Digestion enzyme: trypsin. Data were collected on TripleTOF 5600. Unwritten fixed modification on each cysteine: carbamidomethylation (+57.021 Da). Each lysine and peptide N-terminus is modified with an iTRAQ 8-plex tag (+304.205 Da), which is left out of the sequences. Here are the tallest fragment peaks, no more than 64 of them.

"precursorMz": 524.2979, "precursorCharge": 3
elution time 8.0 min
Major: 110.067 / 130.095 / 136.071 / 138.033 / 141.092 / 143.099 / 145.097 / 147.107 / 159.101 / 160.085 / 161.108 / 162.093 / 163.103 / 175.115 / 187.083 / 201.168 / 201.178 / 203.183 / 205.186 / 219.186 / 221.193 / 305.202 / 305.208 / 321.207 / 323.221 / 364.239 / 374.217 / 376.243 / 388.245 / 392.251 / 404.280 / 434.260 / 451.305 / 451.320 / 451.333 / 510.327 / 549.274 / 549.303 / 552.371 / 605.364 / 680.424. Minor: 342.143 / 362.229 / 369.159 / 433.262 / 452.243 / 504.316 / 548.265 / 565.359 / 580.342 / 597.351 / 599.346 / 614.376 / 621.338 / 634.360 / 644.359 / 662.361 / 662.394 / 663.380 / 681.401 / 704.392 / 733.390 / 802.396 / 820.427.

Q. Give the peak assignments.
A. {"451.320": "y1", "552.371": "y2", "680.424": "y4", "434.260": "b1", "549.274": "b2", "662.361": "b3", "733.390": "b4", "820.427": "b5", "644.359": "b3-H2O", "634.360": "a3"}

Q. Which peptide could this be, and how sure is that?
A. EDLASAGATK - 99%

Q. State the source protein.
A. H/ACA ribonucleoprotein complex subunit 2 (Ahy_B01g056532, A0A445AZ27), residues 104 to 113 (other genes whose proteins hold it: 1).

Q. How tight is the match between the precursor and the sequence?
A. Theoretical m/z 524.3014; mass error -6.7 ppm.

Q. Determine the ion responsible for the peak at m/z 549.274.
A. At m/z 549.274: b2, corresponding to the first 2 residues (ED), charge 1+.